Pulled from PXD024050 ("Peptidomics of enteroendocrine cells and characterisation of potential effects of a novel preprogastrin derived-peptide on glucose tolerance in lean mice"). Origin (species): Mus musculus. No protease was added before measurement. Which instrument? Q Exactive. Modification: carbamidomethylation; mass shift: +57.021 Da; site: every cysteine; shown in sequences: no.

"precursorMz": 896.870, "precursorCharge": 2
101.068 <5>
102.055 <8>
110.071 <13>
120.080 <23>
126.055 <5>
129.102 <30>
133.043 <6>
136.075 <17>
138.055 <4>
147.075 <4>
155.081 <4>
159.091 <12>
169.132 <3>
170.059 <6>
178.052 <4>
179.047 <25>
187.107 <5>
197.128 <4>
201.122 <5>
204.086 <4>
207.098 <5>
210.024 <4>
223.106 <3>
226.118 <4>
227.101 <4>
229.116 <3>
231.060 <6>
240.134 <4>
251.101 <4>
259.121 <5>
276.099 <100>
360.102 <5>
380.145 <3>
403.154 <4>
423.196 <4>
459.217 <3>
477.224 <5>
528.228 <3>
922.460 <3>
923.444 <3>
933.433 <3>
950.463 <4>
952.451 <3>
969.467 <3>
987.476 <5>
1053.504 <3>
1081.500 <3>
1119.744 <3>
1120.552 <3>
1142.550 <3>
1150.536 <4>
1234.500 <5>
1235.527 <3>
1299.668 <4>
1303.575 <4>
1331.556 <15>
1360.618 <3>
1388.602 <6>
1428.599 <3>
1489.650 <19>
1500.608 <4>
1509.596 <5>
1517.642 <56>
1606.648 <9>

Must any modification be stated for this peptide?
No, none.

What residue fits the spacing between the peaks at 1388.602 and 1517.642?
The gap comes to 129.040. The residue that fits is glutamate (E), residue mass 129.043.

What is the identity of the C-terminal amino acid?
Cysteine, i.e. C.

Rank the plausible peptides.
* WPGPCRPVMCFEPC, probability 90%

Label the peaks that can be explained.
102.055 [immonium E], 120.080 [immonium F], 133.043 [immonium C(cam)], 155.081 [PG internal], 159.091 [immonium W], 169.132 [PV-CO internal], 179.047 [y1], 197.128 [PV internal], 227.101 [EP internal], 276.099 [y2], 922.460 [a8], 933.433 [b8-NH3], 950.463 [b8], 1053.504 [a9], 1081.500 [b9], 1388.602 [b11], 1489.650 [a12], 1500.608 [b12-NH3], 1509.596 [y12], 1517.642 [b12], 1606.648 [y13]

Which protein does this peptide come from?
Small proline-rich protein 2A1 (Sprr2a1, Q9CQK8), residues 32 to 45.